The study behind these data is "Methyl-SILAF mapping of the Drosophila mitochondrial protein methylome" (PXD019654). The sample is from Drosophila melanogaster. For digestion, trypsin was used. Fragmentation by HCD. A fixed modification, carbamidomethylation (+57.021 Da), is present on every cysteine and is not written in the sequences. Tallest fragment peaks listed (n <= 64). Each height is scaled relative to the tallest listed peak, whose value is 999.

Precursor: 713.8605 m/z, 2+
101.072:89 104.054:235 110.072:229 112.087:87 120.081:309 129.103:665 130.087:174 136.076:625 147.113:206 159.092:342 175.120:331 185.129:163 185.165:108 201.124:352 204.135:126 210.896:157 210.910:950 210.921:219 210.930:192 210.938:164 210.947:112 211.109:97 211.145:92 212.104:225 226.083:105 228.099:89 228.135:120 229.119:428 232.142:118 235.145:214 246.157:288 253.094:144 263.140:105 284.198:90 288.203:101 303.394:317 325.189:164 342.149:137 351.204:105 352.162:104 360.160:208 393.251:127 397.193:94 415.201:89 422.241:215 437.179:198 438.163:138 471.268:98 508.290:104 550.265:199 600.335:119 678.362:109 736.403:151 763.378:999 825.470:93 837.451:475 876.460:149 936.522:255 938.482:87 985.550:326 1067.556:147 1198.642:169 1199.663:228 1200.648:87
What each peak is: y1 +K 147.113 | y2 +G 204.135 | y3 +F 351.204 | y4 +A 422.241 | y7++ +GAV 325.189 | y8 +S 736.403 | y9 +T 837.451 | y10 +V 936.522 | y11 +M 1067.556 | b2 +EV 229.119 | b3 +M 360.160 | y1-H2O 129.103 | y1-NH3 130.087 | b2-H2O 211.109 | b3-H2O 342.149 | a2 201.124 | internal-GAV 228.135 | M immonium 104.054 | F immonium 120.081
Likeliest peptide: EVMMVTSGAVAFGK, probability 0.99
PTMs: none
Elemental formula: C62H103N15O19S2
Calculated mass: 1425.6996 Da
Intensity explained: 33%
Bond coverage: 10 of 13
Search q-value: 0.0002
Protein's organism: Drosophila melanogaster
Precursor neutral mass: 1425.706 Da